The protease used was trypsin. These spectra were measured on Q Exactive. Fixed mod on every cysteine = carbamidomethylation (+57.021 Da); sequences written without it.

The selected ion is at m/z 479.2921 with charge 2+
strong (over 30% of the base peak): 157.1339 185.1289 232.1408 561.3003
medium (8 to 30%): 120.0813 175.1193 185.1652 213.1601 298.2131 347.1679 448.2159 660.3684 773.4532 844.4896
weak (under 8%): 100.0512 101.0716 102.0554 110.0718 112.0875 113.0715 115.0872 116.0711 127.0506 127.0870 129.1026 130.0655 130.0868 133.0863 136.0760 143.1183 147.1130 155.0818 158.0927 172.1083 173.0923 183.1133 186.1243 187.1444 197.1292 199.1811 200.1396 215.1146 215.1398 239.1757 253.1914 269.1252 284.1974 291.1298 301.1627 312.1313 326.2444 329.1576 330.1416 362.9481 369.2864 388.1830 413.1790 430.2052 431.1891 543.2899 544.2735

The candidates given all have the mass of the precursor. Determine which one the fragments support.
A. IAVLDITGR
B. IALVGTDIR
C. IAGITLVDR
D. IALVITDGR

It's D: IALVITDGR.

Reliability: high
Matched peaks:
ion	m/z
R-17 immonium	112.0875
a2	157.1339
y1-17	158.0927
y1	175.1193
b2	185.1289
int LV-28	185.1652
int IT-28	187.1444
int IT-18	197.1292
int LV	213.1601
y2-17	215.1146
int IT	215.1398
y2	232.1408
int ALV	284.1974
b3	298.2131
int LVI	326.2444
y3-18	329.1576
y3-17	330.1416
y3	347.1679
y4-18	430.2052
y4-17	431.1891
y4	448.2159
y5-18	543.2899
y5-17	544.2735
y5	561.3003
y6	660.3684
y7	773.4532
y8	844.4896